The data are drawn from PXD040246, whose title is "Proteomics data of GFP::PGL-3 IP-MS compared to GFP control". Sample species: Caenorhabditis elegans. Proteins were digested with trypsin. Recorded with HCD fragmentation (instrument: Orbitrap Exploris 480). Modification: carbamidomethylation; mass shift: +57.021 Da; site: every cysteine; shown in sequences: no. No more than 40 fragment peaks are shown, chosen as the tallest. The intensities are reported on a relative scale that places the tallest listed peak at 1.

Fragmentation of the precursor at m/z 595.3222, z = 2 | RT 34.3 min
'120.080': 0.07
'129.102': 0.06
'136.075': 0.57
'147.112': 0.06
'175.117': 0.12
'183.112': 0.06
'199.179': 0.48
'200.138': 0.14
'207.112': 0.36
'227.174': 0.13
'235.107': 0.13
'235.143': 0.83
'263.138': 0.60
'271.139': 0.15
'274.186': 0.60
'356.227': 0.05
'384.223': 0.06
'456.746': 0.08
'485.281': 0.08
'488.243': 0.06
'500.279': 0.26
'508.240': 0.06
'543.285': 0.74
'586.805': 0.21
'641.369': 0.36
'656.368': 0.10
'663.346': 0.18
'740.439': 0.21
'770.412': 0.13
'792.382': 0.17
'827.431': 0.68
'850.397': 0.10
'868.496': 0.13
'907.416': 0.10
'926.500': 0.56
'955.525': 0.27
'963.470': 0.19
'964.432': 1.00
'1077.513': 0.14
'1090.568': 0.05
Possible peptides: {"SFSGAVGVNVPR": "90%"}
Backbone bonds with an ion: 6 of 11
Residues the ladder does not order: S1-F2, G4-A5, G7-V8, N9-P11
Peak identities: 175.117 -> y1 +R | 485.281 -> y4 +NVP | 641.369 -> y6 +GV | 740.439 -> y7 +V | 868.496 -> y9 +GA | 955.525 -> y10 +S | 235.107 -> b2 +SF | 543.285 -> y11-NH3^2+ | 207.112 -> a2 | 586.805 -> p-NH3^2+ | 271.139 -> int. GVN | 120.080 -> imm. F
Likely interfering peptide: VYVGNLPGDVR [z=2] - 263.138 -> b2 | 274.186 -> y2 | 656.368 -> y6 | 770.412 -> y7 | 827.431 -> y8 | 926.500 -> y9